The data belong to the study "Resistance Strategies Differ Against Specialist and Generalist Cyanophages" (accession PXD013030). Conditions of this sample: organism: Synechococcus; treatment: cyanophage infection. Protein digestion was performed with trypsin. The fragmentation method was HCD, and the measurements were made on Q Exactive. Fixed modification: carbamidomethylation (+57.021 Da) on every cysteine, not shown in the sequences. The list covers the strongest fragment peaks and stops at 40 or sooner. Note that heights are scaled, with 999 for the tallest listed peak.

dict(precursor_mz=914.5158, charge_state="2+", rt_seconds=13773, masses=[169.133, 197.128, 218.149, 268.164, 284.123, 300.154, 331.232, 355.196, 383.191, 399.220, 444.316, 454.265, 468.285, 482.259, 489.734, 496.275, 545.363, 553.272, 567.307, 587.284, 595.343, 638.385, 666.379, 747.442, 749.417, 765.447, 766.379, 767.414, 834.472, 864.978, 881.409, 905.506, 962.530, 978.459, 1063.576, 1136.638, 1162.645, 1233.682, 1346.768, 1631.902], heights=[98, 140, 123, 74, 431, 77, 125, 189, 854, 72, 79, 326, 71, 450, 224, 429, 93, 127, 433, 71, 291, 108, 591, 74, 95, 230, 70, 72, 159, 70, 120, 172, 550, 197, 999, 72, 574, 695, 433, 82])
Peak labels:
218.149  y(2) +AK
331.232  y(3) +L
444.316  y(4) +L
545.363  y(5) +T
747.442  y(7) +MA
834.472  y(8) +S
905.506  y(9) +A
962.530  y(10) +G
1063.576  y(11) +T
1162.645  y(12) +V
1233.682  y(13) +A
1346.768  y(14) +L
1631.902  y(17) +ADV
864.978  y(18)(2+) +P
197.128  b(2) +VP
268.164  b(3) +A
383.191  b(4) +D
482.259  b(5) +V
595.343  b(6) +L
666.379  b(7) +A
765.447  b(8) +V
169.133  a(2)
355.196  a(4)
454.265  a(5)
638.385  a(7)
284.123  internal-PAD
399.220  internal-ADVL
496.275  internal-PADVL
567.307  internal-PADVLA
Candidate: VPADVLAVTGASMATLLAK
Conf.: 99%
Calculated monoisotopic mass: 1827.0176 Da
Precursor mass error: -0.3 ppm
Matched intensity: 88%
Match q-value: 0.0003
Observed mass: 1827.017 Da
Residues whose order the peaks leave open: M13-A14, A18-K19